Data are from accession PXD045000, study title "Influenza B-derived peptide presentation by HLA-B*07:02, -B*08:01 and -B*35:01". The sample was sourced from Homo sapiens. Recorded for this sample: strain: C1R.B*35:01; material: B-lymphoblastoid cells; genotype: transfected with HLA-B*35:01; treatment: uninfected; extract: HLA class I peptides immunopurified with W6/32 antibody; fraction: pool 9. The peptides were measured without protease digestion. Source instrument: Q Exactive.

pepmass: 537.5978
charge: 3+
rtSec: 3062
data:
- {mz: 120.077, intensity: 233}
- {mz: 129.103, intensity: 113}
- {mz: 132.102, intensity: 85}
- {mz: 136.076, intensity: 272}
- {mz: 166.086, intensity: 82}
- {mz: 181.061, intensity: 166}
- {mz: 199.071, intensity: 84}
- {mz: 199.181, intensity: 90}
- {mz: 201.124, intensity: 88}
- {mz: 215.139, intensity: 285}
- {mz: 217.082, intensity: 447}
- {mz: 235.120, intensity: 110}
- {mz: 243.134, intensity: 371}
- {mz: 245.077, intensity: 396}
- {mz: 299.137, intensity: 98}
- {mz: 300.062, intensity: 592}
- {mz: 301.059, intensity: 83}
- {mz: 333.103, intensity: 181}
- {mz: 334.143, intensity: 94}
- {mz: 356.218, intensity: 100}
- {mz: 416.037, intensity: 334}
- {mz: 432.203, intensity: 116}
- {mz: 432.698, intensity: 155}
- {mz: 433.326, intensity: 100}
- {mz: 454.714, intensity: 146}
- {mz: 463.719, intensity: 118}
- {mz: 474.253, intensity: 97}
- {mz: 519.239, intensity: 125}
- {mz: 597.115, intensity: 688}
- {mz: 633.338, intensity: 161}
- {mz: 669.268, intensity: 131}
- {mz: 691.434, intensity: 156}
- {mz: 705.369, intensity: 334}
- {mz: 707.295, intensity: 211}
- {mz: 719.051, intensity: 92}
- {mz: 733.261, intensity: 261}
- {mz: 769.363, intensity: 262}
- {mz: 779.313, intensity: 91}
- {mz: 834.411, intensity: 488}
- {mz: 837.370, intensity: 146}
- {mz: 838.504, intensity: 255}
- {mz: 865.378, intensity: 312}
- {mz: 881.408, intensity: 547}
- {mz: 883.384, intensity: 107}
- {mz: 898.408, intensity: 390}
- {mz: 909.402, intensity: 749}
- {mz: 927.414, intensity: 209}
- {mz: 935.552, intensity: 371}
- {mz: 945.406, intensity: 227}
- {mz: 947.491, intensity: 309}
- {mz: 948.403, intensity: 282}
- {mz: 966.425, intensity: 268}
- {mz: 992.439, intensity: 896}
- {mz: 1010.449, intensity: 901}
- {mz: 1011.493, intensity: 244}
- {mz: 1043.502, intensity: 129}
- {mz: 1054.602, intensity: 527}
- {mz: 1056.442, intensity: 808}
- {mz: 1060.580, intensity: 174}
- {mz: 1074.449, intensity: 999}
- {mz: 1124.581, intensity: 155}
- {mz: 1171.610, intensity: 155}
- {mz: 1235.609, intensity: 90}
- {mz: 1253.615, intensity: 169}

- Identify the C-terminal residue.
  The residue is arginine (R).

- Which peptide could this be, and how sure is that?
  DELEIIEGM[+15.9949]KFDR, probability 99%

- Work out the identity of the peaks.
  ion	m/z
y6	769.363
y7 +E	898.408
y8 +I	1011.493
y9 +I	1124.581
y10 +E	1253.615
b2 +DE	245.077
y6-64	705.369
y7-64	834.411
y8-64	947.491
y9-64	1060.580
y10-18	1235.609
a2	217.082

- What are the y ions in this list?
  y6, y7, y8, y9 and y10.

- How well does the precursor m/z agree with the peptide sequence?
  The error is +3.6 ppm, given a calculated m/z of 537.5959.

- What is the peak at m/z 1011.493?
  mz=1011.493; ion=y8; description=the last 8 residues (IEGMKFDR), charge 1+

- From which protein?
  60 kDa heat shock protein, mitochondrial (HSPD1, P10809), residues 209 to 221.